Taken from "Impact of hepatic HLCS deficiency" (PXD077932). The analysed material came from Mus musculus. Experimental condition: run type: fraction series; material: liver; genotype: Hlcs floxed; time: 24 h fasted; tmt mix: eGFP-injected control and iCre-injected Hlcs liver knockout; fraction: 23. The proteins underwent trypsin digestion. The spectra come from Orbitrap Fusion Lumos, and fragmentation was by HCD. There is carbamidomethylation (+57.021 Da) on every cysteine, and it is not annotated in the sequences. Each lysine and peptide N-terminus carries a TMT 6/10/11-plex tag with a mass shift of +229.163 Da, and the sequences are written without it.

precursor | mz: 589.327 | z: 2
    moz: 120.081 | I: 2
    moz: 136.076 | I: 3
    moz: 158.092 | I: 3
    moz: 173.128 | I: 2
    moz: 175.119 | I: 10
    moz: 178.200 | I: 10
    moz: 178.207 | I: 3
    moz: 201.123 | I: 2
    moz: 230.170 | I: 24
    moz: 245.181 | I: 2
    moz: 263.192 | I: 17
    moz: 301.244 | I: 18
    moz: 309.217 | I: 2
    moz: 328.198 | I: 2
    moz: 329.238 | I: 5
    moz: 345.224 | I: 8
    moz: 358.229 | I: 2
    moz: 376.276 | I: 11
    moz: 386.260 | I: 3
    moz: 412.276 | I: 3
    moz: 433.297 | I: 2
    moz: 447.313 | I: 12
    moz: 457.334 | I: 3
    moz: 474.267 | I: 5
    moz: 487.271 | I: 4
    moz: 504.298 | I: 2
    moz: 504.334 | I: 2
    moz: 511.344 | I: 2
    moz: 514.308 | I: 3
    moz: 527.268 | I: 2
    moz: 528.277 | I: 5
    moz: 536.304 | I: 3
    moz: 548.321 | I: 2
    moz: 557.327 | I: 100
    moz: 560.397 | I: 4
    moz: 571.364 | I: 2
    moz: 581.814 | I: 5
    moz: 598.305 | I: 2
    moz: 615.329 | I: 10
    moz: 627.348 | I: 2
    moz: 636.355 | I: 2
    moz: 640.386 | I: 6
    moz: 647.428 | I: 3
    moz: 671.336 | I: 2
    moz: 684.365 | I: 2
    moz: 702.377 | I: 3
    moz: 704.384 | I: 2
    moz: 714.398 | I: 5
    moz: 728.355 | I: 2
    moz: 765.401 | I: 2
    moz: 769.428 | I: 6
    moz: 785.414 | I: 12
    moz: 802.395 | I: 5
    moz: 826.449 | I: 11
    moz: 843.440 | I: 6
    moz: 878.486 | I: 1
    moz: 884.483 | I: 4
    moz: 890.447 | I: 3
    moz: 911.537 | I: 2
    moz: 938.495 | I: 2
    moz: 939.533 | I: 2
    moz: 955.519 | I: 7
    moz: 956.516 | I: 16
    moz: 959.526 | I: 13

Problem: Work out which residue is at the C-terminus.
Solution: R, that is, arginine.

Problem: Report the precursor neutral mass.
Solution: By the relation M = (m/z − 1.00728) × 2, M is 1176.639 Da.

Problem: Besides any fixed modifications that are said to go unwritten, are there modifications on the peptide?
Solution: Affirmative: oxidation on M2.

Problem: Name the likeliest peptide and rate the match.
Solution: VM[+15.9949]VEEGLR - 99%

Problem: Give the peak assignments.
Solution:
175.119: y1
345.224: y3
474.267: y4
702.377: y6
329.238: b1
704.384: b4
890.447: b6
158.092: y1-NH3
328.198: y3-NH3
684.365: y6-H2O
785.414: y7-CH4SO
412.276: b2-CH4SO
511.344: b3-CH4SO
557.327: b3-H2O
640.386: b4-CH4SO
769.428: b5-CH4SO
826.449: b6-CH4SO
939.533: b7-CH4SO
301.244: a1
230.170: whole tag

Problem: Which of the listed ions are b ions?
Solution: b1, b4 and b6.

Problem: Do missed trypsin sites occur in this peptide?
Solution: None were missed.

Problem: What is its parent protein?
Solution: Phosphatidylserine lipase ABHD16A (Abhd16a, Q9Z1Q2), residues 461 to 468.